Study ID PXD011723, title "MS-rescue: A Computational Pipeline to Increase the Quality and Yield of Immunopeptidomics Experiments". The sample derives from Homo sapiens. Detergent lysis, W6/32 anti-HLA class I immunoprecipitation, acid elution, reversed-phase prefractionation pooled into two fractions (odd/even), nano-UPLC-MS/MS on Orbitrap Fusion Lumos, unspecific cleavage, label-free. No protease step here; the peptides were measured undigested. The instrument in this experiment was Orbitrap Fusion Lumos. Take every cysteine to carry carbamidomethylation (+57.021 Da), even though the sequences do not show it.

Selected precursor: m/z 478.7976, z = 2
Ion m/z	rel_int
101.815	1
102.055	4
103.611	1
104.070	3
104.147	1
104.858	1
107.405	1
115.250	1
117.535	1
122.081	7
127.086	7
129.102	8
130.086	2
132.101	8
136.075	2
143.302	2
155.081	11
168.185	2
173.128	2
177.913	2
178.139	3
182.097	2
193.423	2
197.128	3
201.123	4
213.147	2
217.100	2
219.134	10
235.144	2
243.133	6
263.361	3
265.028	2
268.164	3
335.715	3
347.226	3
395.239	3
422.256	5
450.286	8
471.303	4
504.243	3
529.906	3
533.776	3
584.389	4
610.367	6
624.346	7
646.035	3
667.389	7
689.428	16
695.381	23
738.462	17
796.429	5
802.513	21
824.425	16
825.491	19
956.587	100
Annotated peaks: 132.101 (y1 +L), 219.134 (y2 +S), 347.226 (y3 +K), 689.428 (y6 +SRV), 802.513 (y7 +L), 450.286 (y8^2 +P), 155.081 (b2 +GP), 268.164 (b3 +L), 610.367 (b6 +SRV), 738.462 (b7 +K), 825.491 (b8 +S), 201.123 (y2-18), 584.389 (y5-18), 127.086 (a2), 956.587 (precursor), 471.303 (int SRVK)
Best candidate: GPLSRVKSL
Reliability: near certain, 99%
Competing matches: n/a
Precursor error: -0.9 ppm